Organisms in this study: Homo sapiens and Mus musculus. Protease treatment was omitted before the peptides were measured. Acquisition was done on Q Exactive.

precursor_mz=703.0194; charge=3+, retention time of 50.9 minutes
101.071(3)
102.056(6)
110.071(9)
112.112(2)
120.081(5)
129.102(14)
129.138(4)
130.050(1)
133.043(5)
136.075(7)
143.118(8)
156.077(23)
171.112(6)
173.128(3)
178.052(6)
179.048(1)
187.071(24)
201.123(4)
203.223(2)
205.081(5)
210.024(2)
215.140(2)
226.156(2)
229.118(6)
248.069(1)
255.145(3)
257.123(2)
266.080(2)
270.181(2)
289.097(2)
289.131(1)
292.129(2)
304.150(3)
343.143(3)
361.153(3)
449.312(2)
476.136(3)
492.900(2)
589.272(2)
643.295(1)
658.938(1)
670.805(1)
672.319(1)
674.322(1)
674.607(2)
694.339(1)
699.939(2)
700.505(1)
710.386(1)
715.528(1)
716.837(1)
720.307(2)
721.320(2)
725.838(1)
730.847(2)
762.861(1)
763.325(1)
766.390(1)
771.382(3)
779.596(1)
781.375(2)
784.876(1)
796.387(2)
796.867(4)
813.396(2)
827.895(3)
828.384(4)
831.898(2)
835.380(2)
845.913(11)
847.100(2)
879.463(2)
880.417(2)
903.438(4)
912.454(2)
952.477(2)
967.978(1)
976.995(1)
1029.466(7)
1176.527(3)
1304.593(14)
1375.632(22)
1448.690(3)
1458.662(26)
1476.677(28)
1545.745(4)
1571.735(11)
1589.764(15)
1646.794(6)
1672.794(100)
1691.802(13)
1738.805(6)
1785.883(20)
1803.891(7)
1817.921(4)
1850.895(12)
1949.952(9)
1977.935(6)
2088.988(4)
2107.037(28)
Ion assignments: imm. Q (101.071); imm. E (102.056); imm. H (110.071); imm. F (120.081); a1 (133.043); imm. Y (136.075); y2-H2O (187.071); internal VE-CO (201.123); y2 (205.081); internal TI (215.140); internal VE (229.118); b2 (289.097); y3 (304.150); b5 (672.319); b6 (835.380); b14²⁺ (845.913); b8 (1029.466); b9 (1176.527); b10 (1304.593); b11 (1375.632); a12 (1448.690); b12-H2O (1458.662); b12 (1476.677); b13-H2O (1571.735); b13 (1589.764); b14-H2O (1672.794); b15-H2O (1785.883); b15 (1803.891); precursor (2107.037)
Potential peptides: {"C[+57.0215]QINRYGHFQATITIVEG": "firm, 99%"}
Mods: carbamidomethylation on C1
Chemical formula: C92H143N27O28S
Theoretical neutral mass: 2106.0317 Da
Mass error: +2.2 ppm
Matched intensity: 62%
Cleavages seen: 12 of 17
Taxon: Homo sapiens
Precursor neutral mass: 2106.036 Da